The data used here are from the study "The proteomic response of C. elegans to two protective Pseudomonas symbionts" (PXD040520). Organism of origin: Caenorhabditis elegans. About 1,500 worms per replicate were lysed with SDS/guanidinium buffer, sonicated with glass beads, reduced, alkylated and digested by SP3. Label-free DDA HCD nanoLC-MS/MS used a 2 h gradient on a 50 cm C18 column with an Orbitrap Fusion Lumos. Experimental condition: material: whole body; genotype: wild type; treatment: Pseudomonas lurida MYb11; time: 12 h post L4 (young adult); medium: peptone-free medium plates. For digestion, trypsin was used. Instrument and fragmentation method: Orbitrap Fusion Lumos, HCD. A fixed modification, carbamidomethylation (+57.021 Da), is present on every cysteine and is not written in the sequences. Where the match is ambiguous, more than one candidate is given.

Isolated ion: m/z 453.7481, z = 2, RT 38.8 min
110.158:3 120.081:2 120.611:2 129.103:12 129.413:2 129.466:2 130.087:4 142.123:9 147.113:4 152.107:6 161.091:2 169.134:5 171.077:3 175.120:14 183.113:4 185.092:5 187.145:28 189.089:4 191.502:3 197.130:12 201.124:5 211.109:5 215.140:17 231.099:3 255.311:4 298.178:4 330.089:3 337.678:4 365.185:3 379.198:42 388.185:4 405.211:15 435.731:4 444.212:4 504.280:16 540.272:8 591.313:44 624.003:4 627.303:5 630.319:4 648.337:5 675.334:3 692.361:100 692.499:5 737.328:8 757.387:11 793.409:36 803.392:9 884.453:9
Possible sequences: {"LTTSVTER": "99%"}
Monoisotopic mass: 905.4818 Da; Explained intensity: 62%; Bond coverage: 6 of 7; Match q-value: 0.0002; Source protein: Peroxidase skpo-1 (skpo-1, Q20616); Position in protein: 482-489; Taxon: Caenorhabditis elegans; Measured neutral mass: 905.482 Da; Residues whose order the peaks leave open: T6-E7
Ions assigned:
| m/z | ion |
|---|---|
| 175.120 | y1 |
| 405.211 | y3 |
| 504.280 | y4 |
| 591.313 | y5 |
| 692.361 | y6 |
| 793.409 | y7 |
| 215.140 | b2 |
| 388.185 | y3-17 |
| 675.334 | y6-17 |
| 337.678 | y6-18^2 |
| 197.130 | b2-18 |
| 298.178 | b3-18 |
| 187.145 | a2 |
| 161.091 | int TS-28 |
| 171.077 | int TS-18 |
| 183.113 | int VT-18 |
| 189.089 | int TS |
| 201.124 | int VT |
| 231.099 | int TE |